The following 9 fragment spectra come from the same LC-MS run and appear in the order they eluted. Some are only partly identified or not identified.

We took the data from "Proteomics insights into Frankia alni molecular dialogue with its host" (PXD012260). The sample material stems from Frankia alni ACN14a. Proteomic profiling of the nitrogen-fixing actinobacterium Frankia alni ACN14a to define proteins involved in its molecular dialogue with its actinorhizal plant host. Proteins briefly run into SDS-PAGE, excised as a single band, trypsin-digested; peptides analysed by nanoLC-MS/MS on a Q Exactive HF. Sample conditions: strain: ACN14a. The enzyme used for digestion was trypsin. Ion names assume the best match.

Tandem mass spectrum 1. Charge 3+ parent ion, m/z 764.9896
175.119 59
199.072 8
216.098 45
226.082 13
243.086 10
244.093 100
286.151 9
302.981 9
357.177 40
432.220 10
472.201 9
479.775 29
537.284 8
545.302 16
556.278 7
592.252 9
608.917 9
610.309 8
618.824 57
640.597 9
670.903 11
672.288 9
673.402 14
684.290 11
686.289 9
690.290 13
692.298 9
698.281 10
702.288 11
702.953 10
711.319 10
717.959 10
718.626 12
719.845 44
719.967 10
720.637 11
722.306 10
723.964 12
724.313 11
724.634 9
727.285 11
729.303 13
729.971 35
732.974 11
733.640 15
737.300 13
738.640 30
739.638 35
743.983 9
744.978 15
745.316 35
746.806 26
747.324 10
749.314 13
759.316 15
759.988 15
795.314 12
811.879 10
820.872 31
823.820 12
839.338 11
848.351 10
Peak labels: nothing assigned
Candidate: unidentified

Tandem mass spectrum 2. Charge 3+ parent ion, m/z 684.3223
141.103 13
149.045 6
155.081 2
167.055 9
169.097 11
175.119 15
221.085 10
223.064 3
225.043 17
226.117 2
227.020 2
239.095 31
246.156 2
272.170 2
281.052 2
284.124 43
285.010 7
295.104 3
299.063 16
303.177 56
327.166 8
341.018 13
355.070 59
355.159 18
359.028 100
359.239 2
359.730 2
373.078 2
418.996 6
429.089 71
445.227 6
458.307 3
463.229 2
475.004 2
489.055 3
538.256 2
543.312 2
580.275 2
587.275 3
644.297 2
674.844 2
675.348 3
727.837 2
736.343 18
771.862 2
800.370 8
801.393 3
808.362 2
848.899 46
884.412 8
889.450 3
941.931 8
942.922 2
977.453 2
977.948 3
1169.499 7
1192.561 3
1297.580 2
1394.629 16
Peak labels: nothing assigned
Candidate: no confident match

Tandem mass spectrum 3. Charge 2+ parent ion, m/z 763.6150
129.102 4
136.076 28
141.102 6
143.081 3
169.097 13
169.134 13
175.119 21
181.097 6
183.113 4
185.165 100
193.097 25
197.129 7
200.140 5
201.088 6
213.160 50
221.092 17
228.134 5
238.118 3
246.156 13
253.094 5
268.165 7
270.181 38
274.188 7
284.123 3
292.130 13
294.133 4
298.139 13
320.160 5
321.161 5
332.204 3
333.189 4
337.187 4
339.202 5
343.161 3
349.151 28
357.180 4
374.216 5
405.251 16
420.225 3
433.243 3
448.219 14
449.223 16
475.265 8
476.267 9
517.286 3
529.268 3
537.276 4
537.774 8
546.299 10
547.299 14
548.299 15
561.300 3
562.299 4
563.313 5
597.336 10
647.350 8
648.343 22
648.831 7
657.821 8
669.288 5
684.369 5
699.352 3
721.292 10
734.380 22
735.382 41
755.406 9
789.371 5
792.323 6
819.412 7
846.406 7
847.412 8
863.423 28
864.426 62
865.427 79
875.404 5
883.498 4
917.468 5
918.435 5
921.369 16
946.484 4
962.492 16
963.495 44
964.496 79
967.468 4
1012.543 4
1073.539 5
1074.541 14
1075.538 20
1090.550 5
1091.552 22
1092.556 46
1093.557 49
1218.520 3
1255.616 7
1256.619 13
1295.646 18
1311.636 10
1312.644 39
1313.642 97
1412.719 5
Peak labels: nothing assigned
Candidate: none found

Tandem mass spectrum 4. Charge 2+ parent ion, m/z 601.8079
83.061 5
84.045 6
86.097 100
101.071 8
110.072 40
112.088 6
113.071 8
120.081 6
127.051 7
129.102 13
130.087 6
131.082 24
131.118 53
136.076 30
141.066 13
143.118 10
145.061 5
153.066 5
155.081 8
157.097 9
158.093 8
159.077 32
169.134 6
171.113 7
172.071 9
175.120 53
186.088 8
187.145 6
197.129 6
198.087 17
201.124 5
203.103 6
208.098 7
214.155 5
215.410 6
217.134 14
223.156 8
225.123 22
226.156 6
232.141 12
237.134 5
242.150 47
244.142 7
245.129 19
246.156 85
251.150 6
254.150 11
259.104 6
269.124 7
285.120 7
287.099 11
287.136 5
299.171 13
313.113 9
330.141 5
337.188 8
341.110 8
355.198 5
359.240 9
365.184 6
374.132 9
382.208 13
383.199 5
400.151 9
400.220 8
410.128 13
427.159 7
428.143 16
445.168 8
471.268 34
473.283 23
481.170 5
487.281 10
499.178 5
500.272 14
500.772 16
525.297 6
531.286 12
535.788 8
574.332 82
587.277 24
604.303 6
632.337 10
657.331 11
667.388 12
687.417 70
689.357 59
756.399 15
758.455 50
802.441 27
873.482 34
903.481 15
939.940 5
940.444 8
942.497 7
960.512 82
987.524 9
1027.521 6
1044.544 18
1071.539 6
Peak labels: nothing assigned
Candidate: none found

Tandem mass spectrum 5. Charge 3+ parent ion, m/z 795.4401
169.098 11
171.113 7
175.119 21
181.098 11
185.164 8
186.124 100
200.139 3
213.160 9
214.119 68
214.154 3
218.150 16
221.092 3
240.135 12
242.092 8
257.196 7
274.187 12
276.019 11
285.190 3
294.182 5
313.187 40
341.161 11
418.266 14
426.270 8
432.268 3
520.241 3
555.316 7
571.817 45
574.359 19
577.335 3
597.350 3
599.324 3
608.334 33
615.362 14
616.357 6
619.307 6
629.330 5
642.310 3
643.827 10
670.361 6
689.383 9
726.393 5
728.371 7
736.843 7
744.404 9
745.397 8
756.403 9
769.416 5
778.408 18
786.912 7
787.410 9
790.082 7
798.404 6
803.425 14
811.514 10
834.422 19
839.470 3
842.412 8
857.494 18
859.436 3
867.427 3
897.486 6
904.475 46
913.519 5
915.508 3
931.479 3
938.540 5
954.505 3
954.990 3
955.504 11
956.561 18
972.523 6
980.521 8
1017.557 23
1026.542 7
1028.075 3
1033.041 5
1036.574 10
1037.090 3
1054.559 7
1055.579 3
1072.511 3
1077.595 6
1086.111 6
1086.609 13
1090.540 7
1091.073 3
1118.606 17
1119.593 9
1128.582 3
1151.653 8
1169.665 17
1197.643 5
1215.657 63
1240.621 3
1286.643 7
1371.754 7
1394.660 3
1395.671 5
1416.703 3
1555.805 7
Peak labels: nothing assigned
Candidate: unknown
A peptide near this m/z would explain some peaks: GYLDAVINPSETRR (2+, m/z 795.92): 175.119: y1, 221.092: b2, 432.268: y3, 520.241: b5, 619.307: b6, 745.397: y6, 859.436: y7, 972.523: y8, 1416.703: b13

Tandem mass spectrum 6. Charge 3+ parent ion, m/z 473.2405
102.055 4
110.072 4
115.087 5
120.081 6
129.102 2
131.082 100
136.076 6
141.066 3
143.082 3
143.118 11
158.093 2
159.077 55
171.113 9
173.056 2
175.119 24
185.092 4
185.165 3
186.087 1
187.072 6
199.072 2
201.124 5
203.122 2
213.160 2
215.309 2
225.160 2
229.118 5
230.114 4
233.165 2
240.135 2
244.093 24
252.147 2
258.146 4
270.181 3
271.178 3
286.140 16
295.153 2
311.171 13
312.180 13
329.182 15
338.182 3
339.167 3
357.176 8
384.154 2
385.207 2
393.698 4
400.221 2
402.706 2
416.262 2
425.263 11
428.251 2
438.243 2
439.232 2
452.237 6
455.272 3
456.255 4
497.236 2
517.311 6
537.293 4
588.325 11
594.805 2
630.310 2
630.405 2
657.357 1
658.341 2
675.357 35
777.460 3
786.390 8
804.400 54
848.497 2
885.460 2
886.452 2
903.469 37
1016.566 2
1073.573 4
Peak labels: nothing assigned
Candidate: unknown

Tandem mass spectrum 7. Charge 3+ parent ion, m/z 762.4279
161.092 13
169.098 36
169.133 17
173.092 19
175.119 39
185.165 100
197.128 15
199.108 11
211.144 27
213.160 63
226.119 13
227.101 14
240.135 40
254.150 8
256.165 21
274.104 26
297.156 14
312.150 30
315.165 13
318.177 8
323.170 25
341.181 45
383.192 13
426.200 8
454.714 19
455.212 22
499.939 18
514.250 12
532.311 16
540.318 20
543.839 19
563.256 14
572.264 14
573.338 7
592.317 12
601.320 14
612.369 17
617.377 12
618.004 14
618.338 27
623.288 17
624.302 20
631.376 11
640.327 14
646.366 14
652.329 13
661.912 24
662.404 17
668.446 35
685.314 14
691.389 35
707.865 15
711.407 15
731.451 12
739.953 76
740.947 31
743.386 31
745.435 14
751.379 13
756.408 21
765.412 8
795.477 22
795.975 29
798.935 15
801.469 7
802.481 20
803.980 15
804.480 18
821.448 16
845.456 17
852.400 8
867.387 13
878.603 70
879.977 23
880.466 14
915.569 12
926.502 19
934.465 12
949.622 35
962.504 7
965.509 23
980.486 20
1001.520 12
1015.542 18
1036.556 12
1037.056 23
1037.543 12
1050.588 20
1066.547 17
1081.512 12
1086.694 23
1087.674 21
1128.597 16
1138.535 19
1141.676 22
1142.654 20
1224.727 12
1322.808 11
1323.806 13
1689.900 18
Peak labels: nothing assigned
Candidate: none found

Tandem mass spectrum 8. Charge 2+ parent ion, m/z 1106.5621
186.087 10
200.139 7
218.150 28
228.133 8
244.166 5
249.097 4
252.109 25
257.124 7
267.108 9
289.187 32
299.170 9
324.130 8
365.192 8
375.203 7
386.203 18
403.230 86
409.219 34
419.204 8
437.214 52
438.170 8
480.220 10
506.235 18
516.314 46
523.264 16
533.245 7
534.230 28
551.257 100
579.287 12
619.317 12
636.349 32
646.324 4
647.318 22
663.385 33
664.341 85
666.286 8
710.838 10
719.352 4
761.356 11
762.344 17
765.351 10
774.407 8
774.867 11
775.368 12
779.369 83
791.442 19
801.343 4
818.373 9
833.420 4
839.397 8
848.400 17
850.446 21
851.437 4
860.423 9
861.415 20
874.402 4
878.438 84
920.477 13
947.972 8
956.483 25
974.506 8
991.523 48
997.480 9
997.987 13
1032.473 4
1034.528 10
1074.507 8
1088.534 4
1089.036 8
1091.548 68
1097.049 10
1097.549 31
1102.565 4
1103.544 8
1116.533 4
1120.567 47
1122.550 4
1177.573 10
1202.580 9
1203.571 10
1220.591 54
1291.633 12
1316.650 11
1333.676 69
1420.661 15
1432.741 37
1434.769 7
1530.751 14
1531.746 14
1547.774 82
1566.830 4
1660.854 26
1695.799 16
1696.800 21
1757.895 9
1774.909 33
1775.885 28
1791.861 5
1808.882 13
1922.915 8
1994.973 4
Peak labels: 218.150: y2 +AK, 289.187: y3 +A, 403.230: y4 +N, 516.314: y5 +I, 663.385: y6 +F, 791.442: y7 +Q, 920.477: y8 +E, 1034.528: y9 +N, 1091.548: y10 +G, 1220.591: y11 +E, 1333.676: y12 +L, 1432.741: y13 +V, 1547.774: y14 +D, 1660.854: y15 +I, 1774.909: y16 +N, 956.483: y17²⁺ +H, 437.214: b4, 551.257: b5 +N, 664.341: b6 +I, 779.369: b7 +D, 878.438: b8 +V, 991.523: b9 +L, 1120.567: b10 +E, 1291.633: b12 +GN, 1420.661: b13 +E, 710.838: b13²⁺, 774.867: b14²⁺ +Q, 1695.799: b15 +F, 848.400: b15²⁺, 1808.882: b16 +I, 1922.915: b17 +N, 997.480: b18²⁺ +A, 200.139: y2-H2O, 386.203: y4-NH3, 774.407: y7-NH3, 1202.580: y11-H2O, 1203.571: y11-NH3, 1316.650: y12-NH3, 1530.751: y14-NH3, 947.972: y17-NH3²⁺, 419.204: b4-H2O, 533.245: b5-H2O, 534.230: b5-NH3, 647.318: b6-NH3, 761.356: b7-H2O, 762.344: b7-NH3, 860.423: b8-H2O, 861.415: b8-NH3, 1103.544: b10-NH3, 839.397: b15-H2O²⁺, 1791.861: b16-NH3, 409.219: a4, 523.264: a5, 636.349: a6, 850.446: a8, 1097.049: prec-H2O²⁺, 1097.549: prec-NH3²⁺, 186.087: int. NA, 228.133: int. NI, 249.097: int. EH-H2O, 252.109: int. HN, 257.124: int. NAA, 267.108: int. EH, 299.170: int. INA, 324.130: int. GEH, 365.192: int. HNI, 375.203: int. FIN, 438.170: int. GEHN, 480.220: int. HNID, 775.368: b14²⁺ M+1, 997.987: b18²⁺ M+1, 1531.746: y14-NH3 M+1, 1696.800: b15 M+1
Candidate: LGEHNIDVLEGNEQFINAAK with an M+1 precursor - high
Explained intensity: 90%; Order taken from the database: L1-E3, A19-K20

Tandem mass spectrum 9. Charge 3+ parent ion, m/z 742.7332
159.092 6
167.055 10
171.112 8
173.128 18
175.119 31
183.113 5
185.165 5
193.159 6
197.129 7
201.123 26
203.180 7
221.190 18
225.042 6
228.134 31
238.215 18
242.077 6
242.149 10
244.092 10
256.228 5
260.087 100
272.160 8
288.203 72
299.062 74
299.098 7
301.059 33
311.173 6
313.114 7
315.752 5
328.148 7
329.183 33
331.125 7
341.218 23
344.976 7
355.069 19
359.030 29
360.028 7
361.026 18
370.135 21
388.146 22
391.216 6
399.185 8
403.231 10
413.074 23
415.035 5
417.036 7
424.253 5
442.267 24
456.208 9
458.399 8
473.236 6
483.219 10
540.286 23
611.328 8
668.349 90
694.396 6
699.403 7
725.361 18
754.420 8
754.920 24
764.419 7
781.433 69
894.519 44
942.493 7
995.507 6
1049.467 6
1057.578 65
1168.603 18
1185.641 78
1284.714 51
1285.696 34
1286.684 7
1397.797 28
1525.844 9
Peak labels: nothing assigned
Candidate: unidentified